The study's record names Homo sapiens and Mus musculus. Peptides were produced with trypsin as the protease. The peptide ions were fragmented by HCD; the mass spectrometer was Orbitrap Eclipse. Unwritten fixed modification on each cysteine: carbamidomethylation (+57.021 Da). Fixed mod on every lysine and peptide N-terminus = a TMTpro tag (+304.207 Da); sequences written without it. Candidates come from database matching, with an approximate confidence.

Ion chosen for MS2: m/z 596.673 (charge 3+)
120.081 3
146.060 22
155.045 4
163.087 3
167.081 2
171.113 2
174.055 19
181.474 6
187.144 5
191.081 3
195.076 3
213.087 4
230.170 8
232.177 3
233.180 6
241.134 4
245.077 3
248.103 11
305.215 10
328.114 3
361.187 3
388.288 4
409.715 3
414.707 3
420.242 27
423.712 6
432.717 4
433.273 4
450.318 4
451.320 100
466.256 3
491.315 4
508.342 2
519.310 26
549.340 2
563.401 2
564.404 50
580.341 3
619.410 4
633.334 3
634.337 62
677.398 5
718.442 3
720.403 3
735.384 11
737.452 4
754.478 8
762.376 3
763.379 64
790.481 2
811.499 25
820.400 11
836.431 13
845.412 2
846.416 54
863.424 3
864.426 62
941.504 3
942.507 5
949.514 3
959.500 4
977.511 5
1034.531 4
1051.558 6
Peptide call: DVDETIGW[Trp->Kynurenin]IK (probable, 90%)
Modified residues: oxidation to kynurenine on W8
Elemental formula: C68[13C]14H132N14[15N]4O25
Monoisotopic mass: 1786.9962 Da
Share of listed intensity explained: 74%
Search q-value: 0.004
Source protein: Spectrin alpha chain, non-erythrocytic 1 (Sptan1, P16546)
Protein positions: 263-272
Observed mass: 1786.997 Da
Labelled peaks:
mz,ion
451.320,y(1)
564.404,y(2)
754.478,y(3)
811.499,y(4)
420.242,b(1)
519.310,b(2)
634.337,b(3)
763.379,b(4)
864.426,b(5)
977.511,b(6)
1034.531,b(7)
737.452,y(3)-NH3
846.416,b(5)-H2O
959.500,b(6)-H2O
491.315,a(2)
735.384,a(4)
836.431,a(5)
949.514,a(6)
171.113,int IG
245.077,int DE
248.103,int GW[Trp->Kynurenin]
361.187,int IGW[Trp->Kynurenin]
305.215,tag ion